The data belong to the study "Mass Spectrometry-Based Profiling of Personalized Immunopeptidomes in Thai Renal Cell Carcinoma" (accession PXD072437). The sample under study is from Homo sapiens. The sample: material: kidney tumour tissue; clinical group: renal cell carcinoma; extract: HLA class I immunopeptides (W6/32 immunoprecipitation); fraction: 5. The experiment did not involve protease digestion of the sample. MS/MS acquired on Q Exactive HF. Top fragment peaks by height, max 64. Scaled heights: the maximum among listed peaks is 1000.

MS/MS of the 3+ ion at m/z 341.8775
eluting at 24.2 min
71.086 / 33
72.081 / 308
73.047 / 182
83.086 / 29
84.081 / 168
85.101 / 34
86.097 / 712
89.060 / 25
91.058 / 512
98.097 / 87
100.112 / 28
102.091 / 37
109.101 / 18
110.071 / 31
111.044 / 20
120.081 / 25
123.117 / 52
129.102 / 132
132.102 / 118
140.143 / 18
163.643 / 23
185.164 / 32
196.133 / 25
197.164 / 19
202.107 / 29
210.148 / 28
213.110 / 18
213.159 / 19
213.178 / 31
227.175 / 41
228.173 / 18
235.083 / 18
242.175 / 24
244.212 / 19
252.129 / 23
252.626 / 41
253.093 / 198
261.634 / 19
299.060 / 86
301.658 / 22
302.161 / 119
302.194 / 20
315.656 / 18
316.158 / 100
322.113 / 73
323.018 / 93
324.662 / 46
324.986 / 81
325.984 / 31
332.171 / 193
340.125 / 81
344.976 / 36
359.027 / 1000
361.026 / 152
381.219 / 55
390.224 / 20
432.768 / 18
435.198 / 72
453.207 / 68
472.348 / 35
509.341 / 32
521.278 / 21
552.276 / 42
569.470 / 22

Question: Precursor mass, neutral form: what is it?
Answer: 1022.611 Da, calculated as (m/z − 1.00728) × 3.

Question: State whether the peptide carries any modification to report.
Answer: No, nothing to report.

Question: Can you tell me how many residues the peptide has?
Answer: Peptide length = 9 residues.

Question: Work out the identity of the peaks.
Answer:
132.10 → y1 +L
472.35 → y4 +KVL
253.09 → b2 +DH
340.13 → b3 +S
453.21 → b4 +L
552.28 → b5 +V
390.22 → b7^2 +KV
227.18 → y2-18
235.08 → b2-18
322.11 → b3-18
435.20 → b4-18
381.22 → b7-18^2
72.08 → imm(V)
84.08 → imm(K-17)
86.10 → imm(L/I)
110.07 → imm(H)

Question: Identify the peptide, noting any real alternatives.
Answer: DHSLVKVLL, near certain, 99%